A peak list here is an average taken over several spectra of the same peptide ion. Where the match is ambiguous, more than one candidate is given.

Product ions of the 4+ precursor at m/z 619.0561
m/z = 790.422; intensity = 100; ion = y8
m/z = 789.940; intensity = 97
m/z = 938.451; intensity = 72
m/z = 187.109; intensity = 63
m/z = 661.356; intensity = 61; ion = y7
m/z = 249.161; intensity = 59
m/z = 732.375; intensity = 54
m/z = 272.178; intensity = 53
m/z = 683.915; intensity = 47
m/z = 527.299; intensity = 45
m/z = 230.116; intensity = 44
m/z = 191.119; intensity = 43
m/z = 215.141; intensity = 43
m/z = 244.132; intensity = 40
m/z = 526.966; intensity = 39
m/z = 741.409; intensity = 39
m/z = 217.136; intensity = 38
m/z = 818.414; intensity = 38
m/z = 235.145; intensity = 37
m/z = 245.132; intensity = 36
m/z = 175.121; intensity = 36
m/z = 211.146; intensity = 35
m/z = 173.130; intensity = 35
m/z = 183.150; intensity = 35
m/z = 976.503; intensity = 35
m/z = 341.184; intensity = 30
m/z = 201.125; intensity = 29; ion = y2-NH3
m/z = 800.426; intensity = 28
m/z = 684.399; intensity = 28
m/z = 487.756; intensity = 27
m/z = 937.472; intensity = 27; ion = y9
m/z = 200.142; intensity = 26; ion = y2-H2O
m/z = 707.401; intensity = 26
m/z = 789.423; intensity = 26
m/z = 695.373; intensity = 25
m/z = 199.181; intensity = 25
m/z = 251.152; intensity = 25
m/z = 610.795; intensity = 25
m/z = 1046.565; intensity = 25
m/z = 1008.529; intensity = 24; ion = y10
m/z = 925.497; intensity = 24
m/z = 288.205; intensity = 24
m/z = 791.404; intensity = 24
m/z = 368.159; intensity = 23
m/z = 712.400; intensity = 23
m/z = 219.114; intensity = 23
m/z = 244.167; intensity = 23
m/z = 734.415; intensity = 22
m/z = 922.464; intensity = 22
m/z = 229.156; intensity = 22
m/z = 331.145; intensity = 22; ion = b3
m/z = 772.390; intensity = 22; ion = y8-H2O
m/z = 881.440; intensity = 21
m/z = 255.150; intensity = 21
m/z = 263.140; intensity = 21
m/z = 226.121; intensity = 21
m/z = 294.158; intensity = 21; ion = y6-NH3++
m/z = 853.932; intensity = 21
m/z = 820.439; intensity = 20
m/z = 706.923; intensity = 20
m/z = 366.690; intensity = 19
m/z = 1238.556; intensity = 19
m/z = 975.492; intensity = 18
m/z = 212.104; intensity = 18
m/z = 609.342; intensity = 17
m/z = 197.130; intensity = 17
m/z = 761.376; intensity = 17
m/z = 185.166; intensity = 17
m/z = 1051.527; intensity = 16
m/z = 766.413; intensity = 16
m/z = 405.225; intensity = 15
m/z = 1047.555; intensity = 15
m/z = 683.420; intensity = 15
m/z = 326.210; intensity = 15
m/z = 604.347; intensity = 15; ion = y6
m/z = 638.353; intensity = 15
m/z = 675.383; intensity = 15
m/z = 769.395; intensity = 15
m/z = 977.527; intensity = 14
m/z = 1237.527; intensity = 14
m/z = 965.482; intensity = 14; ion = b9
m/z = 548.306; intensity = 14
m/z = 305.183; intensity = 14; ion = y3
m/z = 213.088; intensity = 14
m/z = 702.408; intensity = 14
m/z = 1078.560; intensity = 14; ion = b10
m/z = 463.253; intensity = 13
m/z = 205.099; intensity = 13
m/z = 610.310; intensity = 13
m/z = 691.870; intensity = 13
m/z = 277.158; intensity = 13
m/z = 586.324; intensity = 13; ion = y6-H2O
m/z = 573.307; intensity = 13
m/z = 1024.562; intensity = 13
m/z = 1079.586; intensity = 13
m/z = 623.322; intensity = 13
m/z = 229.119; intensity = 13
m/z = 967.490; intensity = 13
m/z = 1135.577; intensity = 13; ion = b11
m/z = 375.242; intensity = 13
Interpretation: MAQVAVDHILGSENAFEGADLSAK (0.90)
Modified residues: none
Elemental formula: C106H169N29O37S
Matched intensity: 16%
Bonds covered: 10 of 23
Species: Escherichia coli
Order not fixed by the main ion series: M1-Q3, V4-I9, S12-N14, A19-L21, S22-K24

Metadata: Source species: Escherichia coli. The peptide ions were fragmented by HCD.